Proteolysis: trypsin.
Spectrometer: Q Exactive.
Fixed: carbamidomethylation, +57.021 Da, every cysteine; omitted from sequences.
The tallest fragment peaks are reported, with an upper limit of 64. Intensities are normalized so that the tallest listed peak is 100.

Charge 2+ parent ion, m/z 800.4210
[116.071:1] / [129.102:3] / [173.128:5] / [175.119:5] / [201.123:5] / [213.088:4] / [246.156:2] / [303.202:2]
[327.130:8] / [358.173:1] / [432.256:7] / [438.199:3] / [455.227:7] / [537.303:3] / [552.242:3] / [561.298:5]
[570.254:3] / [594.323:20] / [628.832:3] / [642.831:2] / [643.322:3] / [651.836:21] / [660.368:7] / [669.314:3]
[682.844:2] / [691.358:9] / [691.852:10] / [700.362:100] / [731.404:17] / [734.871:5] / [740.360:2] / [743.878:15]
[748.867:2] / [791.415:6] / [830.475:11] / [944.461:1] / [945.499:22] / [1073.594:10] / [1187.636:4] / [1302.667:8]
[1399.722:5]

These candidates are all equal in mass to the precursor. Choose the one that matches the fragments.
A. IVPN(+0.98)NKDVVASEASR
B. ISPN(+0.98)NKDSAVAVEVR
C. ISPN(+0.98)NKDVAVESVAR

Select C (ISPN(+0.98)NKDVAVESVAR). b and y ions matched: 2 for A, 13 for B and 18 for C.

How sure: 0.98
Fragment assignments: 173.128 is a_2; 175.119 is y_1; 201.123 is b_2; 213.088 is PN(+0.98) internal; 246.156 is y_2; 327.130 is PN(+0.98)N internal; 358.173 is N(+0.98)NK internal; 432.256 is y_4; 455.227 is PN(+0.98)NK internal; 537.303 is y_10++; 561.298 is y_5; 570.254 is PN(+0.98)NKD internal; 594.323 is y_11++; 642.831 is y_12-H2O++; 643.322 is y_12-NH3++; 651.836 is y_12++; 660.368 is y_6; 691.358 is y_13-H2O++; 691.852 is y_13-NH3++; 700.362 is y_13++; 731.404 is y_7; 734.871 is y_14-H2O++; 743.878 is y_14++; 791.415 is precursor-H2O++; 830.475 is y_8; 945.499 is y_9; 1073.594 is y_10; 1187.636 is y_11; 1302.667 is y_12; 1399.722 is y_13